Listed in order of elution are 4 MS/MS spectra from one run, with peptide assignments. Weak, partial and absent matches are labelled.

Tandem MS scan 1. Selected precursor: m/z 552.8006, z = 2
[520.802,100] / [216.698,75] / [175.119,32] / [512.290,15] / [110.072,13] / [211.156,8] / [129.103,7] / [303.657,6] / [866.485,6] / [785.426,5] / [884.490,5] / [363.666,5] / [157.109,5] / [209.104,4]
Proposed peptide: unidentified

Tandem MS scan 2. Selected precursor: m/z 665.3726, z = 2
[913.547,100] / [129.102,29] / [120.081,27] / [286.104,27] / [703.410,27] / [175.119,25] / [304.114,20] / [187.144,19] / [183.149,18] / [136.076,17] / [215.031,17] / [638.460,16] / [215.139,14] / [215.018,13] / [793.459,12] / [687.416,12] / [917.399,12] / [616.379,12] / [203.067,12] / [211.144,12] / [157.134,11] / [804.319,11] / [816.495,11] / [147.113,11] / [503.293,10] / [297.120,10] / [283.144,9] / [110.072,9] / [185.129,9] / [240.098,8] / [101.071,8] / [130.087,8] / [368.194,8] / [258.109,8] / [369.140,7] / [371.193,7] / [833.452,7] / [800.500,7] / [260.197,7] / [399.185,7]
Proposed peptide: no peptide assigned
Several fragments fit a peptide of similar m/z: SNTLPISLQSIR, charge 2, m/z 664.88; its peaks: 175.119 y1; 503.293 y4; 616.379 y5; 703.410 y6; 816.495 y7; 913.547 y8

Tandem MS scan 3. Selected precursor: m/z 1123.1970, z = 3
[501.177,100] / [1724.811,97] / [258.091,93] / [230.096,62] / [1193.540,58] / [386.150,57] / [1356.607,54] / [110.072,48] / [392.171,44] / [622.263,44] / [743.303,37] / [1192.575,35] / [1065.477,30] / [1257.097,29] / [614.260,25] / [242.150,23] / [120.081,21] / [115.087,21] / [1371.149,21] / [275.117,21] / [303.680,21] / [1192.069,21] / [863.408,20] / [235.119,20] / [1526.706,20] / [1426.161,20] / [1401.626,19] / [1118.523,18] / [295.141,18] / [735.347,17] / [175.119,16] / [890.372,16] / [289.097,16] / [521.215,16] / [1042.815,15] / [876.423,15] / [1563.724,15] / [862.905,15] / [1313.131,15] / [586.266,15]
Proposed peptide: unknown

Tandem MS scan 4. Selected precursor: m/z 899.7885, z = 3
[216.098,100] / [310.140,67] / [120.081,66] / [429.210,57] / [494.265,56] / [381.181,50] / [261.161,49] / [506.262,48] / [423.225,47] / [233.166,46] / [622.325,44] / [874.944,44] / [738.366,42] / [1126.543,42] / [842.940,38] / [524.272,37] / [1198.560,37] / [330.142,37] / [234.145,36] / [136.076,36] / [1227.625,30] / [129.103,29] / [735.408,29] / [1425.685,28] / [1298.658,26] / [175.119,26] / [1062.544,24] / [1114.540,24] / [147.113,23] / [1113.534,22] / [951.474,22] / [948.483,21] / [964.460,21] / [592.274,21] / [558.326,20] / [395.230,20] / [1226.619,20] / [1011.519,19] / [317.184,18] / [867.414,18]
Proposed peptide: not identified
Several fragments fit a peptide of similar m/z: NTNVYVSGLPPDITVDEFIQLM(ox)SK, charge 3, m/z 899.46; its peaks: 147.113 y1; 216.098 b2; 234.145 y2; 330.142 b3; 381.181 y3; 429.210 b4; 494.265 y4; 592.274 b5; 622.325 y5; 735.408 y6; 948.483 b9; 1011.519 y8; 1126.543 y9

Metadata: Monoclonal antibodies were used to immunoprecipitate their target proteins from cell culture extracts, maize or zebrafish tissue lysates. The specific bands, identified by comparison with a negative antibody control on SDS-PAGE and Western blot, were excised and analysed by LC-MS/MS to identify the antigen. Sample conditions: material: SDS-PAGE gel band of immunoprecipitate; treatment: immunoprecipitation with monoclonal antibody; extract: antibody pull-down, in-gel digest. Peptides were produced with trypsin as the protease. The data were collected using HCD fragmentation.